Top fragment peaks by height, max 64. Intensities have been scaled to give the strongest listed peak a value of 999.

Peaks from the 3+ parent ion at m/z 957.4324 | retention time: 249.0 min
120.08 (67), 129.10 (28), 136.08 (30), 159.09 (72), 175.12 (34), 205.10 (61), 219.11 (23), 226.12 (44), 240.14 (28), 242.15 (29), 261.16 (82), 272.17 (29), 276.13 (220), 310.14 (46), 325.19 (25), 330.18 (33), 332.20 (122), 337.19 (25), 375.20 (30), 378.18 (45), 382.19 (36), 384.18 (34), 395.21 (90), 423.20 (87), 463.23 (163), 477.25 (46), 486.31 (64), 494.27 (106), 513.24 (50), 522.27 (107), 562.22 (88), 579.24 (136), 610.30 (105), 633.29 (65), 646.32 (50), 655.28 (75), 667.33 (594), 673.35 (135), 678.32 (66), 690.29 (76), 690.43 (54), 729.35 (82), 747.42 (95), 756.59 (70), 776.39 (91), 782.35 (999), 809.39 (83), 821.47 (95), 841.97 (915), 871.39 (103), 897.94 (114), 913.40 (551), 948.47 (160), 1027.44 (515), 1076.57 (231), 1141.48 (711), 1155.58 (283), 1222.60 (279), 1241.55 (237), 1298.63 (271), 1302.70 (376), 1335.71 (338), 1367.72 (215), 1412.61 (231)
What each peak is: y3 +GGK = 261.16, y4 +A = 332.20, y5 +M = 463.23, y6 +F = 610.30, y7 +G = 667.33, y8 +N[Deamidated] = 782.35, y9 +M = 913.40, y10 +N = 1027.44, y11 +N = 1141.48, b2 +GF = 205.10, b3 +A = 276.13, b4 +F = 423.20, b5 +V = 522.27, y1-18 = 129.10, a4 = 395.21, internal FA = 219.11, immonium F = 120.08, immonium Y = 136.08
Top hit: GFAFVSYDNVESAATAVNNMN[Deamidated]GFMAGGK (0.99)
Molecular formula: C125H184N32O42S2; Theoretical neutral mass: 2869.2687 Da; Share of listed intensity explained: 44%; Cleavages seen: 13 of 27; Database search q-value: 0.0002; From protein: CELF family protein, putative (BN1205_059020, A0A0F7UNU4); Precursor neutral mass: 2869.275 Da; Stretches of unproven order: G1-F2, S6-V17, G26-K28

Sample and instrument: The study covers Homo sapiens and Toxoplasma gondii RH. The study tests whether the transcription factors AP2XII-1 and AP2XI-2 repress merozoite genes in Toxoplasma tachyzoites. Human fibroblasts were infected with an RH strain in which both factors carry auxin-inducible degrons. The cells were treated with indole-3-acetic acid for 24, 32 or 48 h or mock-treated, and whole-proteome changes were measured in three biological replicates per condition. Recorded for this sample: strain: RH AP2XII-1 mAID / AP2XI-2 mAID; material: infected human foreskin fibroblast cells; genotype: AP2XII-1 and AP2XI-2 conditional double knockdown (auxin-inducible degron); treatment: indole-3-acetic acid (AP2 depletion); time: 48 h; medium: DMEM with 10% fetal bovine serum. Protein cleavage by trypsin. MS/MS acquired on Q Exactive HF.